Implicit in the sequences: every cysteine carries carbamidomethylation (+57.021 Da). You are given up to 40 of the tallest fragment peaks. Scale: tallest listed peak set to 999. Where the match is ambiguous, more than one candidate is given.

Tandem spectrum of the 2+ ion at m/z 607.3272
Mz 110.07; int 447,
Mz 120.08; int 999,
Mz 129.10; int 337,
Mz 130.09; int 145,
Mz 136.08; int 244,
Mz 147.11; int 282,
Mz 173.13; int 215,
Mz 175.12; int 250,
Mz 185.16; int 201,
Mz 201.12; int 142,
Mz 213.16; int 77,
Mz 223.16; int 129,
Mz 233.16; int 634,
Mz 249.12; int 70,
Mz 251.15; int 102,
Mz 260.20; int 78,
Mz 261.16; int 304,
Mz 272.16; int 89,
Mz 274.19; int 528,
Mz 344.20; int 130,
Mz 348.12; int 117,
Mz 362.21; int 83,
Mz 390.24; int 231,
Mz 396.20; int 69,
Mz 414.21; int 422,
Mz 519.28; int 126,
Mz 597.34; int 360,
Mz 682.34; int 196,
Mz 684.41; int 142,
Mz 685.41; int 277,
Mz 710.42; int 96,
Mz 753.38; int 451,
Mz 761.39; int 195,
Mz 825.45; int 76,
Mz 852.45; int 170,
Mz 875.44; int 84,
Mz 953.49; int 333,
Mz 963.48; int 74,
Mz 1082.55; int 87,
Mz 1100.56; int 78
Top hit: IFTVAYEGSVK [99%]
PTMs: none; Molecular formula: C57H88N12O17; Calculated mass: 1212.6390 Da; Share of listed intensity explained: 59%; Bonds covered: 8 of 10; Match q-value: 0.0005; Order taken from the database: G8-V10
Ion assignments: {"147.11": "y(1)", "390.24": "y(4)", "519.28": "y(5)", "682.34": "y(6)", "753.38": "y(7)", "852.45": "y(8)", "953.49": "y(9)", "1100.56": "y(10)", "261.16": "b(2)", "362.21": "b(3)", "129.10": "y(1)-H2O", "130.09": "y(1)-NH3", "1082.55": "y(10)-H2O", "344.20": "b(3)-H2O", "233.16": "a(2)", "173.13": "internal TV-CO", "201.12": "internal TV", "249.12": "internal FT", "272.16": "internal TVA", "120.08": "F immonium", "136.08": "Y immonium"}

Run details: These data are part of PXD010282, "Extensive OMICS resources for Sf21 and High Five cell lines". The study's record names Spodoptera frugiperda and Trichoplusia ni. Recorded for this sample: strain: Sf21; material: cells; extract: tryptic peptides, high pH reversed-phase prefractionated; method: MaxQuant Andromeda peak list, HCD FTMS. The proteins had been digested by trypsin. Multiply charged fragments may be listed at their singly charged m/z, since the data were charge-deconvoluted.